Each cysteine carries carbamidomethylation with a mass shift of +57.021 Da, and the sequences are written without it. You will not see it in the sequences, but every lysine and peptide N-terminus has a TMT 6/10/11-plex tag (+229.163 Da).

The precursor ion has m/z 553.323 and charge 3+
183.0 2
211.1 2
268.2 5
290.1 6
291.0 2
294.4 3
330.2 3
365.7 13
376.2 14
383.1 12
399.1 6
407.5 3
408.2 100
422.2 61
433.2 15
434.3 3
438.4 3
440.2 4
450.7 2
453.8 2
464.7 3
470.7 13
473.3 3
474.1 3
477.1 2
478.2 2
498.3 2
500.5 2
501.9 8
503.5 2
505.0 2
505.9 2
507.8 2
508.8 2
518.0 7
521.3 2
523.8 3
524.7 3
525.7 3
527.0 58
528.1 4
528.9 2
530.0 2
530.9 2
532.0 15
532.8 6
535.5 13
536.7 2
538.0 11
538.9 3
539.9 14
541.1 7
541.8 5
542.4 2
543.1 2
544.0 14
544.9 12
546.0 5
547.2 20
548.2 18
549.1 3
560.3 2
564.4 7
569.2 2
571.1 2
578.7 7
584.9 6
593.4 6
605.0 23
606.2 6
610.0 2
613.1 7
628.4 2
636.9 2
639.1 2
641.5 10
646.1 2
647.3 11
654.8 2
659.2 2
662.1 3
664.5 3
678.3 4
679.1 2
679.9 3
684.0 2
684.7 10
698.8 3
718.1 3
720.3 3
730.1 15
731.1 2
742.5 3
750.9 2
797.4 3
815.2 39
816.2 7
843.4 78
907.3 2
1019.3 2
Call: TAEQALPLGN(deam)GK [probable]
Chemical formula: C67[13C]8H126N16[15N]2O23
Theoretical neutral mass: 1656.9452 Da
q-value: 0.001
Source protein: Sodium- and chloride-dependent GABA transporter 3 (Slc6a11, P31650)
Location: 2-13
Protein's organism: Mus musculus
Order taken from the database: A2-E3, G9-N10
Identified fragments: 376.2 is y1, 433.2 is y2, 605.0 is y4, 815.2 is y6, 408.2 is y6^2, 464.7 is y7^2, 564.4 is y9^2, 664.5 is y11^2, 659.2 is b4, 730.1 is b5, 365.7 is b5^2, 843.4 is b6, 422.2 is b6^2, 470.7 is b7^2, 527.0 is b8^2, 434.3 is y2+i, 606.2 is y4+i, 731.1 is b5+i, 816.2 is y6+i

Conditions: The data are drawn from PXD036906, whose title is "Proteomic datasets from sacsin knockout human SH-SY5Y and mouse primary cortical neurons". Sample species: Mus musculus. The digestion used trypsin. The spectra were recorded with CID fragmentation. Low-resolution MS/MS; allow 0.5 m/z on fragment masses.